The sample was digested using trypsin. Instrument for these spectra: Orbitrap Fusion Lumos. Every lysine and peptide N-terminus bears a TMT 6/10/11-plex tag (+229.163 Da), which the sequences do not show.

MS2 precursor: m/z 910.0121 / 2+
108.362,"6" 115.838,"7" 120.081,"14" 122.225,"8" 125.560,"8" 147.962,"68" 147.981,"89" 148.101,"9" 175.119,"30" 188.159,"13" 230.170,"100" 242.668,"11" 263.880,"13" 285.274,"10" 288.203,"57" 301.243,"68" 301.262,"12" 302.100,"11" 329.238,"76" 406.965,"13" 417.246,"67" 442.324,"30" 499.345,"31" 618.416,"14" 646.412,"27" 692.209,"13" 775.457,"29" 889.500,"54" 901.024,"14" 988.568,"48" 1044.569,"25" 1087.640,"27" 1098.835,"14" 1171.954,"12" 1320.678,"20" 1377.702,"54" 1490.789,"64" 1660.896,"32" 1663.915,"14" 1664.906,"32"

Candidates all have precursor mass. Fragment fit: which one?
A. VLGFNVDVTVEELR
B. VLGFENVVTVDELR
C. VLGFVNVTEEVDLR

VLGFENVVTVDELR, listed as B.

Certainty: 99%
Marked peaks: 120.081 (imm F) | 175.119 (y1) | 230.170 (cleaved tag) | 288.203 (y2) | 301.243 (a1) | 329.238 (b1) | 417.246 (y3) | 442.324 (b2) | 499.345 (b3) | 618.416 (a4) | 646.412 (b4) | 775.457 (b5) | 889.500 (b6) | 988.568 (b7) | 1044.569 (y9) | 1087.640 (b8) | 1320.678 (y11) | 1377.702 (y12) | 1490.789 (y13)